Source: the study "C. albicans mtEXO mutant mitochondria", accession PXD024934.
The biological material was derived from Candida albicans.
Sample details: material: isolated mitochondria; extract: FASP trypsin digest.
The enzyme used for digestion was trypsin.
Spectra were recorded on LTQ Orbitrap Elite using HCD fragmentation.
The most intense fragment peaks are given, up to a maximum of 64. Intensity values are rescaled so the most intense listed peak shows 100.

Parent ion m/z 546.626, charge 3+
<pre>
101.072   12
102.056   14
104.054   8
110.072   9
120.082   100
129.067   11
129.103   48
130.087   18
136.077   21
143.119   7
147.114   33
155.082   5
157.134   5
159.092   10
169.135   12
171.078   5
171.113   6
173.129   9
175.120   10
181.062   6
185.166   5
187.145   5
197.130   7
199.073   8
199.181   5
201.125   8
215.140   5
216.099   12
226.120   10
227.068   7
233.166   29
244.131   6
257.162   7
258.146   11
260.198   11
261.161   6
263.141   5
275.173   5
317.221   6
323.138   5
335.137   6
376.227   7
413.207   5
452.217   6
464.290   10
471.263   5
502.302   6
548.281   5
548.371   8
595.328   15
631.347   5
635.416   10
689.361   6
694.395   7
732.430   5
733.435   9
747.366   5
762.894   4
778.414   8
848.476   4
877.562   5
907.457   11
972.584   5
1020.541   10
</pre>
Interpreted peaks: imm. F 120.08, y1-H2O 129.10, y1 147.11, a2 233.17, y1-NH3 130.09, imm. E 102.06, imm. Q 101.07, y2-NH3 258.15, y7 907.46, y8 1020.54, y6 778.41, y2-H2O 257.16, b2 261.16, y4 502.30, y11^2 689.36, y2 275.17, y5 631.35, y12^2 762.89
Peptide: LFNDKLEFENLQK (confident)
Mods: none
Formula: C75H116N18O23
Theoretical neutral mass: 1636.8461 Da
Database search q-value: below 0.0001